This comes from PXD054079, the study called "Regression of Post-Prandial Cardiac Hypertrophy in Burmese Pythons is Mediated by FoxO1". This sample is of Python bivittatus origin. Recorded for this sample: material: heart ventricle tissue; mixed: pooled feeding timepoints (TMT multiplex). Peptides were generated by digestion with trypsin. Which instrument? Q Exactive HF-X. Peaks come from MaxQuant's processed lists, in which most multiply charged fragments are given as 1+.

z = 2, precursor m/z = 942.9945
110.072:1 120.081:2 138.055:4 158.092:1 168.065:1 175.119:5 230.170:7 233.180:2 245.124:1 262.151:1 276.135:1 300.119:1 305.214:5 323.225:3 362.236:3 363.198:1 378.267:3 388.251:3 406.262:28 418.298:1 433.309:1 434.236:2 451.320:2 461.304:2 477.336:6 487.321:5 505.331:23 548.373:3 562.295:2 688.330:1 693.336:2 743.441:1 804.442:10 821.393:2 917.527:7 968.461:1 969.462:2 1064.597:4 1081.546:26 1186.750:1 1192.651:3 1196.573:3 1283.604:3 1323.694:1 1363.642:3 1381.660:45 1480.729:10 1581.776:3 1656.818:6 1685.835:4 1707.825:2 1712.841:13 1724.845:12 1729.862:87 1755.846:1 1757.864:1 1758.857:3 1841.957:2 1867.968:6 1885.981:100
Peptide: (tmtpro)-TVPSDIFQMQATSR
Estimated confidence: almost certain
Lower-ranked matches: -
Modifications: a TMTpro tag on the N-terminus | Molecular formula: C75[13C]7H134N20[15N]2O26S | Monoisotopic mass: 1883.9736 Da | Precursor mass error: +0.5 ppm | Intensity explained: 31% | Bonds covered: 13 of 13 | Protein's organism: Python bivittatus | Precursor neutral mass: 1883.974 Da | Residues whose order the peaks leave open: none
Peaks accounted for:
mz,ion
406.262,b1
1081.546,y9
505.331,b2
804.442,b5
917.527,b6
477.336,a2
305.214,whole tag
487.321,b2-H2O
175.119,y1
1064.597,b7
1363.642,y12-NH3
1192.651,b8
378.267,a1
1196.573,y10
1283.604,y11
693.336,y6
434.236,y4
120.081,imm(F)
562.295,y5
821.393,y7
968.461,y8
688.330,int. PSDIFQ
300.119,int. PSD
262.151,y2
1323.694,b9
363.198,y3
158.092,y1-NH3
245.124,y2-NH3